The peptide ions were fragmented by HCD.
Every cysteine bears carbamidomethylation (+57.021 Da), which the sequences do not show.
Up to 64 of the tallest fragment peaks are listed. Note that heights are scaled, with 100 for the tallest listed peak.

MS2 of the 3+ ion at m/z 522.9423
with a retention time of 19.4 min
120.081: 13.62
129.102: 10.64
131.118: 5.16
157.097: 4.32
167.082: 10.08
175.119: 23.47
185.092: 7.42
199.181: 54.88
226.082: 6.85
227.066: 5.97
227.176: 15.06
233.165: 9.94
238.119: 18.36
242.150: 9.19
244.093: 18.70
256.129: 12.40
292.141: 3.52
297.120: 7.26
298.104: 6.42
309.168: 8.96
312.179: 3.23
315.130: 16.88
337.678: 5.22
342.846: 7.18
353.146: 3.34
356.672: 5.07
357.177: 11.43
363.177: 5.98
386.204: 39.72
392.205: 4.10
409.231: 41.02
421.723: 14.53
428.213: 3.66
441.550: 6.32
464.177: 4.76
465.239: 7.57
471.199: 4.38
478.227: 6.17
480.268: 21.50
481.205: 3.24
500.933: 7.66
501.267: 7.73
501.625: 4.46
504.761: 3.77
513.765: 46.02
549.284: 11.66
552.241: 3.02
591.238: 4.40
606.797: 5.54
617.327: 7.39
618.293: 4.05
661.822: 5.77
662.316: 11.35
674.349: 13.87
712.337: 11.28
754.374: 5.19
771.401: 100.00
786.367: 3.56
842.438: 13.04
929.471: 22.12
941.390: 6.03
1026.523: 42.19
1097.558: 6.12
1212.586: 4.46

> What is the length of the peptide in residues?
Residue count: 15.

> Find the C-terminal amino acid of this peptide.
R (arginine).

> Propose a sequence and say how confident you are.
ILQDAPSAPGHAPHR
Confidence: 0.99

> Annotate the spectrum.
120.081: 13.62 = ?
129.102: 10.64 = ?
131.118: 5.16 = ?
157.097: 4.32 = PS-CO internal
167.082: 10.08 = PS-H2O internal
175.119: 23.47 = y1
185.092: 7.42 = PS internal
199.181: 54.88 = a2
226.082: 6.85 = ?
227.066: 5.97 = ?
227.176: 15.06 = b2
233.165: 9.94 = ?
238.119: 18.36 = APS-H2O internal
242.150: 9.19 = LQ internal
244.093: 18.70 = QD internal
256.129: 12.40 = APS internal
292.141: 3.52 = PGH internal
297.120: 7.26 = ?
298.104: 6.42 = ?
309.168: 8.96 = y5^2
312.179: 3.23 = y2
315.130: 16.88 = QDA internal
337.678: 5.22 = y6^2
342.846: 7.18 = ?
353.146: 3.34 = ?
356.672: 5.07 = ?
357.177: 11.43 = LQD internal
363.177: 5.98 = APGH internal
386.204: 39.72 = y7^2
392.205: 4.10 = y3-NH3
409.231: 41.02 = y3
421.723: 14.53 = y8^2
428.213: 3.66 = LQDA internal
441.550: 6.32 = ?
464.177: 4.76 = ?
465.239: 7.57 = y9^2
471.199: 4.38 = ?
478.227: 6.17 = ?
480.268: 21.50 = y4
481.205: 3.24 = ?
500.933: 7.66 = ?
501.267: 7.73 = ?
501.625: 4.46 = ?
504.761: 3.77 = y10-H2O^2
513.765: 46.02 = y10^2
549.284: 11.66 = y11^2
552.241: 3.02 = ?
591.238: 4.40 = ?
606.797: 5.54 = y12^2
617.327: 7.39 = y5
618.293: 4.05 = ?
661.822: 5.77 = y13-H2O^2
662.316: 11.35 = y13-NH3^2
674.349: 13.87 = y6
712.337: 11.28 = ?
754.374: 5.19 = y7-NH3
771.401: 100.00 = y7
786.367: 3.56 = ?
842.438: 13.04 = y8
929.471: 22.12 = y9
941.390: 6.03 = ?
1026.523: 42.19 = y10
1097.558: 6.12 = y11
1212.586: 4.46 = y12

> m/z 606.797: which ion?
The identity of the m/z 606.797 peak is y12^2: the last 12 residues (DAPSAPGHAPHR), charge 2+.

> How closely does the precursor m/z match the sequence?
The computed m/z is 522.9427; the error is therefore -0.8 ppm.